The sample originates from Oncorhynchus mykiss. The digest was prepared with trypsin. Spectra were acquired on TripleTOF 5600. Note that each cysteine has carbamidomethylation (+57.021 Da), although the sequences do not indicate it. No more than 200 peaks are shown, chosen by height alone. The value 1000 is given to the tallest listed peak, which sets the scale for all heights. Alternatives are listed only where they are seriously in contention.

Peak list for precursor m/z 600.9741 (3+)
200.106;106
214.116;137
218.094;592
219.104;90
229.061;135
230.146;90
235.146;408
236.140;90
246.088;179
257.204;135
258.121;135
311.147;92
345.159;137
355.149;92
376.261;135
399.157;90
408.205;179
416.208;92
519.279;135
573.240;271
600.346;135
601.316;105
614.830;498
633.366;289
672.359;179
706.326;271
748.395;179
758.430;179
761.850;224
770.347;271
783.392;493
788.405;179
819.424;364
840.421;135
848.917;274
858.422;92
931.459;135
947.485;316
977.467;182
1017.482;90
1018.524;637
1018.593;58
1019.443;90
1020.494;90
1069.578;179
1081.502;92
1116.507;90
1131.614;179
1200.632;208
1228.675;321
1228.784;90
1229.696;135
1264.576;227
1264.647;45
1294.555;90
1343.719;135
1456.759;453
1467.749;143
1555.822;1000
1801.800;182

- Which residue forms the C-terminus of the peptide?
  K (lysine).

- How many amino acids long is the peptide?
  It contains 16 residues.

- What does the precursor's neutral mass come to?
  1799.900 Da, from (m/z − 1.00728) × 3.

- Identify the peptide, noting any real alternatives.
  1. NMVNNPLAQADWATKK (99%)

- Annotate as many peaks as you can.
  y14 at 1555.822, y9 at 1018.524, a2 at 218.094, y11++ at 614.830, b7 at 783.392, y13 at 1456.759, y7 at 819.424, y11 at 1228.675, y8 at 947.485, y5 at 633.366, b5 at 573.240, b2 at 246.088, y6 at 748.395, y10 at 1131.614, int(VN) at 214.116, b3 at 345.159, b2-NH3 at 229.061, int(WA) at 258.121, y3 at 376.261, y14+++ at 519.279